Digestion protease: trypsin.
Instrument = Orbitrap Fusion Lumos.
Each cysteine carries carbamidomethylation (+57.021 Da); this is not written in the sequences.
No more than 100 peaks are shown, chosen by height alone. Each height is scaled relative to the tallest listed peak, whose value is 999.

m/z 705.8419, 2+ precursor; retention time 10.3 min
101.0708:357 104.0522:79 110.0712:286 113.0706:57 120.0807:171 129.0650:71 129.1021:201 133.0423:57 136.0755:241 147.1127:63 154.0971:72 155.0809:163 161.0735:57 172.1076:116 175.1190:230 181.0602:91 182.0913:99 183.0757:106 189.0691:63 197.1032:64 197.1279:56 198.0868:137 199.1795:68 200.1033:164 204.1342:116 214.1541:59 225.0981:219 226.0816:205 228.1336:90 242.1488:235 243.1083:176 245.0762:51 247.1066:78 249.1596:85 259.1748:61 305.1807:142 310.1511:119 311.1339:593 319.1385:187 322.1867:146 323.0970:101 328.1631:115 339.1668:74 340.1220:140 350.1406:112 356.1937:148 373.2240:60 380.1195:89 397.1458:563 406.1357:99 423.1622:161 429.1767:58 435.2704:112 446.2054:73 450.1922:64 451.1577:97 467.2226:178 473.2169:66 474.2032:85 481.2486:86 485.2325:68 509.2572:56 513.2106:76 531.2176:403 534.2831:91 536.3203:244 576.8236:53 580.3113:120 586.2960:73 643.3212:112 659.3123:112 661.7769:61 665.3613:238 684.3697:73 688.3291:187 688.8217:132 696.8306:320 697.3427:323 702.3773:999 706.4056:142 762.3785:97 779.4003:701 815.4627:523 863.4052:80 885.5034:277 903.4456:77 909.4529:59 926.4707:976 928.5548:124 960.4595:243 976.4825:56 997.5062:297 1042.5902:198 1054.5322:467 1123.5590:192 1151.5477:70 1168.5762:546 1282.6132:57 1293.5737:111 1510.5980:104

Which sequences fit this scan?
QNNGAFNETLFR
How sure: very strong, 99%

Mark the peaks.
101.0708 (a1), 120.0807 (F immonium), 175.1190 (y1), 225.0981 (b2-18), 226.0816 (b2-17), 243.1083 (b2), 322.1867 (y2), 340.1220 (b3-17), 397.1458 (b4-17), 435.2704 (y3), 536.3203 (y4), 665.3613 (y5), 696.8306 (precursor-18^2+), 762.3785 (y6-17), 779.4003 (y6), 909.4529 (y7-17), 926.4707 (y7), 997.5062 (y8), 1054.5322 (y9), 1151.5477 (y10-17), 1168.5762 (y10), 1282.6132 (y11)